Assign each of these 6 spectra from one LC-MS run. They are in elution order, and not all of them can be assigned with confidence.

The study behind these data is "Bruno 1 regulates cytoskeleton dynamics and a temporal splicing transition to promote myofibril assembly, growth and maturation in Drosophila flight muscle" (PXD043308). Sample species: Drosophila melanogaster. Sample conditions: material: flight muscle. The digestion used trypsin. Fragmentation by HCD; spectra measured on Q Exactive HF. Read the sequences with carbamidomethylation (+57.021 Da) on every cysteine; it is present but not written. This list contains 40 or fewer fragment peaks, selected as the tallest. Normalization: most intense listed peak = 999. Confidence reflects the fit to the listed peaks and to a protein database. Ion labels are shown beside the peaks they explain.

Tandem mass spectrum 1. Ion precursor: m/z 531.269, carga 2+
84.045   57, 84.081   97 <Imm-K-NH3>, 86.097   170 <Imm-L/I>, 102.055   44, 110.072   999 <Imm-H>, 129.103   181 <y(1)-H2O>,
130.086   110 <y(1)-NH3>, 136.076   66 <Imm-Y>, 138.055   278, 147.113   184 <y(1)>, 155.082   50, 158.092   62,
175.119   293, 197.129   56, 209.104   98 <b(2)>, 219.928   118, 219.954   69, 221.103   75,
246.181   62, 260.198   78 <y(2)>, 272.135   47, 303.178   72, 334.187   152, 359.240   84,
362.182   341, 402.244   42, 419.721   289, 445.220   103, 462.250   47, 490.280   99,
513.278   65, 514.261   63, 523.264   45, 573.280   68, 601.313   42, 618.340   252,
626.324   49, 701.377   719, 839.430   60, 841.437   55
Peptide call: HADVYTDLK, 0.45; alternatively something else, 0.55

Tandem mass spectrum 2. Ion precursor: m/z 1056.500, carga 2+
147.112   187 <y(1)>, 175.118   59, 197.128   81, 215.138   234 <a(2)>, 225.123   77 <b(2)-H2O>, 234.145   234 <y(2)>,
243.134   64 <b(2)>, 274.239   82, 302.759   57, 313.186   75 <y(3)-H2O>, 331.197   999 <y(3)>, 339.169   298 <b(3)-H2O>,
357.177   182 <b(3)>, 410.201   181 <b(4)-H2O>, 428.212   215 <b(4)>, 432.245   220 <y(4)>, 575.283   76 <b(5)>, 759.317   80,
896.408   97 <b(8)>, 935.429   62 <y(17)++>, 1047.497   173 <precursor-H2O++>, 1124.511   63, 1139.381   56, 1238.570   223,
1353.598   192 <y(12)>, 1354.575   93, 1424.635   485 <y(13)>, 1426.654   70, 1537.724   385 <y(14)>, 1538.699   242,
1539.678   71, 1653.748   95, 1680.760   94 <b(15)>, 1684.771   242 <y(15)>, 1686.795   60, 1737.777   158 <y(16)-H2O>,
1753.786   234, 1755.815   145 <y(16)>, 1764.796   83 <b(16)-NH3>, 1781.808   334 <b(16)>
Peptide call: ELNAFLADNSYISGYTPSK with a sodium ion in place of a proton (+21.982 Da) (unlocalised), 0.90

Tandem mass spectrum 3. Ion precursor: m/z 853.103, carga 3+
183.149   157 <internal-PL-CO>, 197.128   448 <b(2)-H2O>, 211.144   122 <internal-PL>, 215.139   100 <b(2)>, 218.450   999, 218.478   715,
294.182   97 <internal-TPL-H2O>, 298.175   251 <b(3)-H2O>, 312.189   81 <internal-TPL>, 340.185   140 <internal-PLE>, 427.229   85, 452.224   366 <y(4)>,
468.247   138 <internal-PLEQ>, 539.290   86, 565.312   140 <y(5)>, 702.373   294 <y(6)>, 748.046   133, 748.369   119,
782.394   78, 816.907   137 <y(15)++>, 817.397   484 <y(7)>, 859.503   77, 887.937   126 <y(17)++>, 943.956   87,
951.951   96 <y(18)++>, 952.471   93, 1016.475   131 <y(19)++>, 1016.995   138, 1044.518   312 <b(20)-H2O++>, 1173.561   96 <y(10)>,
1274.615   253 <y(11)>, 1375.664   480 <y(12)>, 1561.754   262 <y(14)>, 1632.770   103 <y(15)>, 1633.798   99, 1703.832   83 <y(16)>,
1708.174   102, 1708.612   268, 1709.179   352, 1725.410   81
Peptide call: ITTPLEQAAASVTTE[+14.0157]NVDHIGGYR, 0.25; alternatively ITTPLEQAAASVTTENVD[+14.0157]HIGGYR, 0.20; alternatively something else, 0.55
The site of the modification is ambiguous.

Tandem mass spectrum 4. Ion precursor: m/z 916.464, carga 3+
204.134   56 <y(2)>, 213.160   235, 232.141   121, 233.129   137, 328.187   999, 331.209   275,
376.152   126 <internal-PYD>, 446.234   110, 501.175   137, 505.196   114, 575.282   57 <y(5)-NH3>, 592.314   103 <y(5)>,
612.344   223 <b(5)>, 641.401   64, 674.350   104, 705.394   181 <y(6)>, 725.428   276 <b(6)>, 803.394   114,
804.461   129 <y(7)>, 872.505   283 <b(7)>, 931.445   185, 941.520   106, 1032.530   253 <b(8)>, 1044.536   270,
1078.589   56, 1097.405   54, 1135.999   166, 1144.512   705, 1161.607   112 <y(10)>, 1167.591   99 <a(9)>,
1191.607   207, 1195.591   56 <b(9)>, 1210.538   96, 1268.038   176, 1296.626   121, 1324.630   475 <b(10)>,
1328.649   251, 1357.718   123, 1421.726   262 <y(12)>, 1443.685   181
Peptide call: RNELVLFCYEPYDELVLM[+15.9949]QLGK at M+2, 0.99
Calculated monoisotopic mass: 2744.3554 Da
Stretches of unproven order: R1-V5, P11-Y12, D13-L15, M18-L20, G21-K22

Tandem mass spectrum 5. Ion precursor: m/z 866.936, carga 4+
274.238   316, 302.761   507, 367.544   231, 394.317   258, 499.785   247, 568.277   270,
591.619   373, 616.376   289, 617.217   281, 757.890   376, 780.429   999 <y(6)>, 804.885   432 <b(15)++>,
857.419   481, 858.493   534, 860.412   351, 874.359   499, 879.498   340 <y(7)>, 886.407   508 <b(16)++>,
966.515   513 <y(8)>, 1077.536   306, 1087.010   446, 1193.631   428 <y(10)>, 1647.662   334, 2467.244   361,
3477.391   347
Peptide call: APYLHSVHASAVTCNYLASEVVQSVYESILR at M+1, 0.55; alternatively something else, 0.45

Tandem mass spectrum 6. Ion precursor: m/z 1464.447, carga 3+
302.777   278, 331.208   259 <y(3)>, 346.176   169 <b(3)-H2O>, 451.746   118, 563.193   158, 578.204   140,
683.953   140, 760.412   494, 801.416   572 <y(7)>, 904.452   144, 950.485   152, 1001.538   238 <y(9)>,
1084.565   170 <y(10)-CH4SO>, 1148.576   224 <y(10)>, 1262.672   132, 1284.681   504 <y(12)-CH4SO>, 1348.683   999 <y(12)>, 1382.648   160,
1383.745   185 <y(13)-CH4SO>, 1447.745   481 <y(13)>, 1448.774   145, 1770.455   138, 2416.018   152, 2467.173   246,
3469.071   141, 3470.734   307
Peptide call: VTYLPVLANGLIDLQQLEETITSETSLVSIM[+15.9949]TVNNEIGVR at M+2, 0.45; alternatively VTYLPVLAN[+0.9840]GLIDLQQLEETITSETSLVSIM[+15.9949]TVNNEIGVR at M+1, 0.10; alternatively something else, 0.45
Deamidation and a 13C precursor both add about 1 Da.